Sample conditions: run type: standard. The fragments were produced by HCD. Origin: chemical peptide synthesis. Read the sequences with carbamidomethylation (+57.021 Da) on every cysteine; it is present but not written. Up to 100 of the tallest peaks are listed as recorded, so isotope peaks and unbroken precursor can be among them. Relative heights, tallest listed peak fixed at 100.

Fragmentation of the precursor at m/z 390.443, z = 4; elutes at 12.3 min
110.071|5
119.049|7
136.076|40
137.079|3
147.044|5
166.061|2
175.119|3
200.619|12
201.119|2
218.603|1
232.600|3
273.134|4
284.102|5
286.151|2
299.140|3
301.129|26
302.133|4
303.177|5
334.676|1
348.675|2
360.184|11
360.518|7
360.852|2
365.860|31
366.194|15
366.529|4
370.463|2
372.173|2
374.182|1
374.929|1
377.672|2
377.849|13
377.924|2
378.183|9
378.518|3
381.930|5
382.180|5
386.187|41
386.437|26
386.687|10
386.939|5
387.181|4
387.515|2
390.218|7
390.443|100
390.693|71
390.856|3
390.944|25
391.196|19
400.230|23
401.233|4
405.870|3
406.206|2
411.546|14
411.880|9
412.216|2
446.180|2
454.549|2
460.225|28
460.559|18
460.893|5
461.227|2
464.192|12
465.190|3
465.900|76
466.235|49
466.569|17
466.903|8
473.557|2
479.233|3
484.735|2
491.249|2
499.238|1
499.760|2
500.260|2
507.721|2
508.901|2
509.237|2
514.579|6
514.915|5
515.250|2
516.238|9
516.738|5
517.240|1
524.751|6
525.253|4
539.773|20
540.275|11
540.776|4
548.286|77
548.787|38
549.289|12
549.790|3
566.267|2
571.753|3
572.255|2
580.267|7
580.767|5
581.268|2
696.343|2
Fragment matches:
| m/z | ion |
|---|---|
| 110.07 | Imm-H |
| 136.08 | Imm-Y |
| 137.08 | Imm-Y isotope |
| 175.12 | y1 |
| 200.62 | y3(2+) |
| 201.12 | y3(2+) isotope |
| 232.60 | b3(2+) |
| 273.13 | internal YH-CO |
| 286.15 | y2-NH3 |
| 299.14 | a2 |
| 301.13 | internal YH |
| 302.13 | internal YH isotope |
| 303.18 | y2 |
| 348.68 | y6-NH3(2+) |
| 365.86 | y9(3+) |
| 366.19 | y9(3+) isotope |
| 366.53 | y9(3+) 2nd isotope |
| 386.19 | parent-NH3(4+) |
| 386.44 | parent-NH3(4+) isotope |
| 386.69 | parent-NH3(4+) 2nd isotope |
| 386.94 | parent-NH3(4+) 3rd isotope |
| 387.18 | b9(3+) |
| 387.52 | b9(3+) isotope |
| 390.44 | parent(4+) |
| 390.69 | parent(4+) isotope |
| 390.94 | parent(4+) 2nd isotope |
| 391.20 | parent(4+) 3rd isotope |
| 400.23 | y3 |
| 401.23 | y3 isotope |
| 411.55 | y10(3+) |
| 411.88 | y10(3+) isotope |
| 412.22 | y10(3+) 2nd isotope |
| 446.18 | b3-H2O |
| 464.19 | b3 |
| 465.90 | y11(3+) |
| 466.24 | y11(3+) isotope |
| 466.57 | y11(3+) 2nd isotope |
| 466.90 | y11(3+) 3rd isotope |
| 491.25 | y8-NH3(2+) |
| 499.76 | y8(2+) |
| 500.26 | y8(2+) isotope |
| 507.72 | b8-NH3(2+) |
| 516.24 | b8(2+) |
| 516.74 | b8(2+) isotope |
| 517.24 | b8(2+) 2nd isotope |
| 539.77 | y9-NH3(2+) |
| 540.28 | y9-NH3(2+) isotope |
| 540.78 | y9-NH3(2+) 2nd isotope |
| 548.29 | y9(2+) |
| 548.79 | y9(2+) isotope |
| 549.29 | y9(2+) 2nd isotope |
| 549.79 | y9(2+) 3rd isotope |
| 571.75 | b9-NH3(2+) |
| 572.26 | b9-NH3(2+) isotope |
| 580.27 | b9(2+) |
| 580.77 | b9(2+) isotope |
| 581.27 | b9(2+) 2nd isotope |
| 696.34 | y6-NH3 |
First choice: YYHPERANQPQR
Confidence in the match: 0.99
Molecular formula: C68H99N23O20
Calculated mass: 1557.7437 Da